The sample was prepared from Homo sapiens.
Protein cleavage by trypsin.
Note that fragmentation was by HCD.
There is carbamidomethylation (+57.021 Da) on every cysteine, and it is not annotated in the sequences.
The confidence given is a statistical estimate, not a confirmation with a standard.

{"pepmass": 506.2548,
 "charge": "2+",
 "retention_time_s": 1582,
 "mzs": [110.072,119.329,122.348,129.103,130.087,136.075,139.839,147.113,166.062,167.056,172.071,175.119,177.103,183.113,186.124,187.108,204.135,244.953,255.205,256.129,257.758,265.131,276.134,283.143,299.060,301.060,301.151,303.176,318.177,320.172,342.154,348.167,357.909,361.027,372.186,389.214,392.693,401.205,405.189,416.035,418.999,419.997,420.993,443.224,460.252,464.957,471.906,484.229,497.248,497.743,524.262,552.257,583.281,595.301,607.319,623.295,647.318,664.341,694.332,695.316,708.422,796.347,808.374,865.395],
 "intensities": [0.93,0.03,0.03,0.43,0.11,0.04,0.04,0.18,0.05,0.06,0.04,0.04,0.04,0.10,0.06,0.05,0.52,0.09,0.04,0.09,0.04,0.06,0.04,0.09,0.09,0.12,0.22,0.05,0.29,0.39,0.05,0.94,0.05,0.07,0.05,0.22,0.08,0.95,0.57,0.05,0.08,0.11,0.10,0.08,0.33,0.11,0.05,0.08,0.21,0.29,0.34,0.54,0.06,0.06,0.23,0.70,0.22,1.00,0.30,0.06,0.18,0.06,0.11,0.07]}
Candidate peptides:
1. (-17.03)-QVHGFAANGK - 0.99
Formula: C45H66N14O13; Calculated mass: 1010.4934 Da; Share of listed intensity explained: 84%; Species: Homo sapiens; Precursor neutral mass: 1010.495 Da; Order taken from the database: Q1-V2
Fragment annotation: {"110.07": "immonium H", "129.10": "y1-18", "130.09": "y1-17", "147.11": "y1", "172.07": "int NG", "183.11": "a2", "186.12": "y2-18", "187.11": "y2-17", "204.14": "y2", "276.13": "int GFA", "301.15": "y3-17", "318.18": "y3", "320.17": "a3", "342.15": "int HGF", "348.17": "b3", "372.19": "y4-17", "389.21": "y4", "392.69": "y8-17^2+", "401.21": "y8^2+", "405.19": "b4", "443.22": "y5-17", "460.25": "y5", "497.25": "precursor-18^2+", "497.74": "precursor-17^2+", "524.26": "a5", "552.26": "b5", "595.30": "a6", "607.32": "y6", "623.30": "b6", "647.32": "y7-17", "664.34": "y7", "694.33": "b7", "808.37": "b8", "865.40": "b9"}